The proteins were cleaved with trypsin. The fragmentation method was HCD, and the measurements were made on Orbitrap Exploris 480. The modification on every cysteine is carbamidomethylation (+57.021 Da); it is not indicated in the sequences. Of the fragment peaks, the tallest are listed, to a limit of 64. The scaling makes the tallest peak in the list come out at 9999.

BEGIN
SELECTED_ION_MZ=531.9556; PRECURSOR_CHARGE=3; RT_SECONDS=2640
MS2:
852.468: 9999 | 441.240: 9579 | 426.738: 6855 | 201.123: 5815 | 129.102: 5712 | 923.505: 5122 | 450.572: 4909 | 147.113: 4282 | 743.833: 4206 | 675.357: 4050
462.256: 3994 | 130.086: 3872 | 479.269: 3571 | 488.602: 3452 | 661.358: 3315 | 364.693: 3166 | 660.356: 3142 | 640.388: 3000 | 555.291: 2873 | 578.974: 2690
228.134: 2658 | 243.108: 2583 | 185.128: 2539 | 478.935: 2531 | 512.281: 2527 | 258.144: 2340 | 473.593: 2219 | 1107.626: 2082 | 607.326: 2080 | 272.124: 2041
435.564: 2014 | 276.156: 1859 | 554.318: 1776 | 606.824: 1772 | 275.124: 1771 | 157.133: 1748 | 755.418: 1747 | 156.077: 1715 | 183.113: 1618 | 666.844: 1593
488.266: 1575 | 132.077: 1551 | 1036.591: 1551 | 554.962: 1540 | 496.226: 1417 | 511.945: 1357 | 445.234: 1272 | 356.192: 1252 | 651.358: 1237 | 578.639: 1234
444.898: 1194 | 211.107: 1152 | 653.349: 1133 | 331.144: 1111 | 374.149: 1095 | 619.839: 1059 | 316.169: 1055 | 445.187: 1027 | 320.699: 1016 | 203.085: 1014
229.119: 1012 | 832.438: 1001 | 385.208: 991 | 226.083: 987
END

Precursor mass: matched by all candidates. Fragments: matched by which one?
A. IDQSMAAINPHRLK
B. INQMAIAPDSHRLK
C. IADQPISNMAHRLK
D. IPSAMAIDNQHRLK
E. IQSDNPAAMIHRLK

B

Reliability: 0.99
Identified fragments:
852.47  y7
426.74  y7++
129.10  y1-H2O
923.51  y8
147.11  y1
675.36  y12-NH3++
462.26  y8++
130.09  y1-NH3
640.39  y5
228.13  b2
1107.63  y10
554.32  y10++
755.42  y6
1036.59  y9
496.23  int DSHR
356.19  b3
211.11  b2-NH3
653.35  b6-H2O
331.14  int QMA
374.15  int NQM
619.84  y11++
316.17  int MAI
445.19  int NQMA
320.70  y5++